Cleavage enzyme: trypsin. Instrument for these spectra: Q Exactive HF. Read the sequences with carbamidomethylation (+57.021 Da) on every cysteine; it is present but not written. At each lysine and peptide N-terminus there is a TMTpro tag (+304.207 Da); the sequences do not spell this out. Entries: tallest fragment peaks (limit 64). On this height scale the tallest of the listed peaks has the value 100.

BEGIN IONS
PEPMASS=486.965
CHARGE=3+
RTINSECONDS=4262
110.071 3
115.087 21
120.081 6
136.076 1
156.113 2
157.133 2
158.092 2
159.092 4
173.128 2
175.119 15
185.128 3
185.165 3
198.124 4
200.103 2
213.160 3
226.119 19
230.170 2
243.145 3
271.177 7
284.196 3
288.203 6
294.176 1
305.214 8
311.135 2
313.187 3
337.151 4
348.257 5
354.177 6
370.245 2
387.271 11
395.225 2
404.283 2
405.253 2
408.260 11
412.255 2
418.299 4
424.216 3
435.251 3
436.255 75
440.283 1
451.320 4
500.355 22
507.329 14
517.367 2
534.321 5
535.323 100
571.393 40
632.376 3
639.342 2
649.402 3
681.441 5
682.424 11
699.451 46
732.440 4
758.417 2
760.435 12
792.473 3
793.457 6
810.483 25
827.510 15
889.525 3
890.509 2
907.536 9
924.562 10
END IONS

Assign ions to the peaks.
175.119: y1 +R | 288.203: y2 +I | 387.271: y3 +V | 500.355: y4 +L | 571.393: y5 +A | 699.451: y6 +Q | 827.510: y7 +Q | 924.562: y8 +P | 436.255: b1 +M | 535.323: b2 +V | 632.376: b3 +P | 760.435: b4 +Q | 158.092: y1-NH3 | 271.177: y2-NH3 | 370.245: y3-NH3 | 682.424: y6-NH3 | 810.483: y7-NH3 | 907.536: y8-NH3 | 408.260: a1 | 507.329: a2 | 732.440: a4 | 157.133: internal AL-CO | 185.128: internal AL | 185.165: internal LV-CO | 198.124: internal PQ-CO | 200.103: internal QA | 213.160: internal LV | 226.119: internal PQ | 284.196: internal ALV | 313.187: internal QAL | 354.177: internal PQQ | 412.255: internal QALV | 305.214: tag ion

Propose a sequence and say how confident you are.
MVPQQALVIR (0.99)

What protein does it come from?
Sodium/potassium-transporting ATPase subunit alpha-1 (Atp1a1, P06685), residues 164 to 173; it is shared, with other genes numbering 4.

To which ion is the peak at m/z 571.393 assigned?
The peak at m/z 571.393 is the ion y5, which here means the last 5 residues (ALVIR), charge 1+.